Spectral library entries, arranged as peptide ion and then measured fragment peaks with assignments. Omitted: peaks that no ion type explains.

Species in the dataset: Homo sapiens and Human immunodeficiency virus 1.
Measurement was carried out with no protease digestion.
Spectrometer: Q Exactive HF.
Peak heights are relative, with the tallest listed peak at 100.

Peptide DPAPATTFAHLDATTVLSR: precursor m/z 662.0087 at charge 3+
141.102 4 PA-CO internal
169.097 4 PA internal
185.092 10 a2
213.087 17 b2
266.114 8 b3-H2O
284.124 17 b3
375.235 2 y3
575.352 3 y5
589.298 2 PATTFA internal
676.399 3 y6
747.436 7 y7
862.463 16 y8
975.547 15 y9
1112.606 21 y10
1183.644 11 y11
1330.713 7 y12
1431.761 7 y13
1532.804 15 y14
1585.833 2 y15-H2O
1603.846 14 y15
1682.886 14 y16-H2O
1700.896 100 y16
1771.934 14 y17
Confidence: high, 99%